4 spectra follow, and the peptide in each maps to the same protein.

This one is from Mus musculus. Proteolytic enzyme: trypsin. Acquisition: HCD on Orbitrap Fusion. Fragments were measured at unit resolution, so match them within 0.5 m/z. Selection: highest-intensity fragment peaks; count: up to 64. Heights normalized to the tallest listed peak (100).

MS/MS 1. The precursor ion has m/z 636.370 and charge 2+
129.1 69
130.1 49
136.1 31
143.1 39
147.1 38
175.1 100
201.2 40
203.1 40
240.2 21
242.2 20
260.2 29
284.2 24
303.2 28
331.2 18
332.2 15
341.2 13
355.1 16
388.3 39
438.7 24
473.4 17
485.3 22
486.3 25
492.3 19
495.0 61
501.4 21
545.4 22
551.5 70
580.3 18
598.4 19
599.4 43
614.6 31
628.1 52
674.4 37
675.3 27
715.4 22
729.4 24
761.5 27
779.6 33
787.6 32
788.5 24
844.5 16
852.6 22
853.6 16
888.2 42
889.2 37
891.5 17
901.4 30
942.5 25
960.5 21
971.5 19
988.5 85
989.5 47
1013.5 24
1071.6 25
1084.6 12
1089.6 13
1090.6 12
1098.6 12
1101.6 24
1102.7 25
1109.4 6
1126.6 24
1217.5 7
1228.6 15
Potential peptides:
- GLLSNLELEKR (firm)
Explained peaks:
143.1: a2
175.1: y1
284.2: b3
303.2: y2
485.3: b5
495.0: y8^2+
545.4: y4
551.5: y9^2+
580.3: b6-H2O
598.4: b6
674.4: y5
787.6: y6
901.4: y7
971.5: y8-NH3
988.5: y8
989.5: y8 M+1
1084.6: y9-NH3
1101.6: y9

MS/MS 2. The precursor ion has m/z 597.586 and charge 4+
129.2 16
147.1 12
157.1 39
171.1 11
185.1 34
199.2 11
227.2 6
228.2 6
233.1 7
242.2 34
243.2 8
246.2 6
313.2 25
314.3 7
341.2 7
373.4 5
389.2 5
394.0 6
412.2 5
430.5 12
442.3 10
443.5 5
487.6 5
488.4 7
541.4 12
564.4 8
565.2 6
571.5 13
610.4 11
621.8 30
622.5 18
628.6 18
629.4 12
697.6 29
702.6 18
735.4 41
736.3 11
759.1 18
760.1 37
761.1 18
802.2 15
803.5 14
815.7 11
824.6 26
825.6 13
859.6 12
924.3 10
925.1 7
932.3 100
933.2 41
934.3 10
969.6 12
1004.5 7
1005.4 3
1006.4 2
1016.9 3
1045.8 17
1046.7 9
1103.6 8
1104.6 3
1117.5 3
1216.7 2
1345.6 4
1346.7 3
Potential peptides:
- IALGAVPYKEEIEDLKMQLVK (firm)
Explained peaks:
129.2: y1-H2O
147.1: y1
157.1: a2
185.1: b2
246.2: y2
341.2: y3-H2O
430.5: y7^2+
621.8: y15^3+
622.5: b7
697.6: y18^3+
735.4: y19^3+
759.1: y20^3+
802.2: y13^2+
859.6: y7
932.3: y15^2+
1016.9: y17^2+
1045.8: y18^2+
1103.6: y9
1104.6: y9 M+1
1216.7: y10
1345.6: y11
1346.7: y11 M+1

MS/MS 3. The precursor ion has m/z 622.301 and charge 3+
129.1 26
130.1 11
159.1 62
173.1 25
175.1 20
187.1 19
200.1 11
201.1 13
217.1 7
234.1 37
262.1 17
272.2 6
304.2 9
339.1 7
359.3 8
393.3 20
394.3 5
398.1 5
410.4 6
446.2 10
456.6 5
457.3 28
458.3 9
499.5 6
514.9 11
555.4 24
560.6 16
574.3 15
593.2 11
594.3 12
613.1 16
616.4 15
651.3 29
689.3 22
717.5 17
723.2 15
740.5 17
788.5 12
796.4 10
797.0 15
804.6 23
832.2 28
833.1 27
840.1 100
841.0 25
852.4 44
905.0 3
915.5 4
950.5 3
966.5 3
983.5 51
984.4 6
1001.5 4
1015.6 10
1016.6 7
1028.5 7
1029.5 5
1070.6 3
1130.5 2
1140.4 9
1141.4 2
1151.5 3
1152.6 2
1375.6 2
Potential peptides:
- SVAKERDELWSMEER (firm)
Explained peaks:
159.1: W immonium
175.1: y1
187.1: b2
217.1: y3^2+
304.2: y2
514.9: b9^2+
560.6: y13^3+
616.4: p-H2O^3+
651.3: y5
740.5: y11^2+
804.6: y12^2+
840.1: y13^2+
915.5: b8
950.5: y7
1028.5: b9
1029.5: b9 M+1

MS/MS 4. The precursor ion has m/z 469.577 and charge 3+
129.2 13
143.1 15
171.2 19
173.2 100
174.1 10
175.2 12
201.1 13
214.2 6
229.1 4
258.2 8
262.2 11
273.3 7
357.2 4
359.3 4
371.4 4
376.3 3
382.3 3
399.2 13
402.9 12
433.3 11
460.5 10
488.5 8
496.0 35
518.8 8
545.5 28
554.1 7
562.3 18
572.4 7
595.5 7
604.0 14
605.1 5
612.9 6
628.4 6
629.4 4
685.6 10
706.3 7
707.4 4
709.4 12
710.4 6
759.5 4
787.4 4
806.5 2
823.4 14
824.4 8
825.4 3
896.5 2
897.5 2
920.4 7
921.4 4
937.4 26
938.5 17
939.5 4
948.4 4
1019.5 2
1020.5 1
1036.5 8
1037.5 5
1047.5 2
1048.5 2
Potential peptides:
- SIGLVNNFYHSR (firm)
Explained peaks:
173.2: a2
175.2: y1
201.1: b2
258.2: b3
262.2: y2
371.4: b4
382.3: y3-NH3
399.2: y3
402.9: y10^3+
496.0: b9-H2O^2+
518.8: y8^2+
562.3: y4
604.0: y10^2+
709.4: y5
710.4: y5 M+1
823.4: y6
824.4: y6 M+1
920.4: y7-NH3
921.4: y7-NH3 M+1
937.4: y7
938.5: y7 M+1
1019.5: y8-NH3
1020.5: y8-NH3 M+1
1036.5: y8
1037.5: y8 M+1

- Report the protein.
  Centromere-associated protein E (Cenpe, Q6RT24).